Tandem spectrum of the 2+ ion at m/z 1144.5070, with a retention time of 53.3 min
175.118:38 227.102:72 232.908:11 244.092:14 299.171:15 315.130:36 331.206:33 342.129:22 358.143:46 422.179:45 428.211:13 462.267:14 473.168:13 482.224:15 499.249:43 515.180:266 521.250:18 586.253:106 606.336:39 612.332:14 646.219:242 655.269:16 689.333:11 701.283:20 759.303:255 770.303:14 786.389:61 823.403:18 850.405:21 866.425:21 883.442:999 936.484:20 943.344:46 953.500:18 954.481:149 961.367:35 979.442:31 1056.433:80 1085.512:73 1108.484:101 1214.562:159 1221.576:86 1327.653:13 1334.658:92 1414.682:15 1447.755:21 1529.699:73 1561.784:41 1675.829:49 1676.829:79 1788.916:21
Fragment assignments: {"y8": 883.442, "b4": 515.180, "b6": 759.303, "b5": 646.219, "y11": 1214.562, "y9": 954.481, "internal-PEMID": 586.253, "b9-H2O": 1056.433, "y14": 1529.699, "y10": 1085.512, "internal-PE": 227.102, "y7": 786.389, "b8-H2O": 943.344, "a3": 358.143, "y3": 422.179, "y1": 175.118, "b8": 961.367, "internal-DPE": 342.129, "y8-NH3": 866.425, "y9-H2O": 936.484, "y4": 521.250, "y13": 1414.682, "internal-PPPAV": 462.267, "internal-DPEM": 473.168, "y12": 1327.653, "y6": 689.333}
Possible sequences: {"[Acetyl]-MDPEMIDSIEMAPPPAVC[Carbamidomethyl]SR": "99%"}
Modifications: acetylation on the N-terminus and carbamidomethylation on C18; Monoisotopic mass: 2286.9993 Da; Mass error: +0.1 ppm; Explained intensity: 77%; Bonds covered: 14 of 19; Source protein: Programmed cell death protein 4 (NEZAVI_LOCUS9859, A0A9P0HEV2); Residues: 1-20; Measured neutral mass: 2286.999 Da; Residues the ladder does not order: M1-E4, P15-A16, C18-S19
Probable co-eluting peptide: AINEALNNLLIEEEDFQGVR, 2+, precursor 1144.08. Ions: b3 299.171, y3 331.206, b4 428.211, b5 499.249, y5 606.336, b6 612.332, y7 850.405, b9 953.500, y8 979.442, y9 1108.484, y10 1221.576, y11 1334.658, y13 1561.784, y14 1675.829, y15 1788.916

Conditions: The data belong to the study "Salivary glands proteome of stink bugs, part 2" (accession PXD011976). Origin (species): Nezara viridula. Sample details: material: salivary glands; sex and stage: mature female; extract: soluble protein extract, trypsin digest. Digestion enzyme: trypsin. Spectrometer: Q Exactive Plus.